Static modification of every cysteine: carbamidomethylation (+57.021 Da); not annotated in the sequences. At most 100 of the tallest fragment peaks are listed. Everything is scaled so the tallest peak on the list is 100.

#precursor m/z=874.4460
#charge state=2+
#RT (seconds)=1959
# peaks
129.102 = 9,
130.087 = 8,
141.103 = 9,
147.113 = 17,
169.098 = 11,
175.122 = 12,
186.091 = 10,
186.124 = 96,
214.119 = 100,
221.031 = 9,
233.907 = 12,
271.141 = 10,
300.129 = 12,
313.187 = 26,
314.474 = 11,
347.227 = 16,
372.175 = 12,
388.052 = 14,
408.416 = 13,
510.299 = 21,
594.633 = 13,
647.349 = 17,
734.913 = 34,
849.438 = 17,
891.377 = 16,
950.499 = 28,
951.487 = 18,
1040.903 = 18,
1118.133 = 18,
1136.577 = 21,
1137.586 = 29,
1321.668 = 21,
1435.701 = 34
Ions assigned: [(129.102, "y1-H2O+"), (130.087, "y1-NH3+"), (147.113, "y1+"), (186.124, "a2+"), (214.119, "b2+"), (271.141, "int(VNG)"), (300.129, "int(NGQ)"), (313.187, "b3+"), (347.227, "y3+"), (510.299, "y4+"), (647.349, "y5+"), (849.438, "y7+"), (950.499, "y8+"), (1136.577, "y9+"), (1137.586, "y9+ M+1"), (1321.668, "y11+"), (1435.701, "y12+")]
Suggested sequence: NVVNGQWTTTHYTVK, probability 0.99
Formula: C78H118N22O24
Monoisotopic mass: 1746.8689 Da
Precursor mass error: +4.9 ppm
Intensity explained: 68%
Cleavages seen: 10 of 14
Neutral mass: 1746.877 Da
Residues the ladder does not order: N1-V2, G5-Q6, T13-V14

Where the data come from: Proteolysis: trypsin. Ion dissociation was performed by HCD.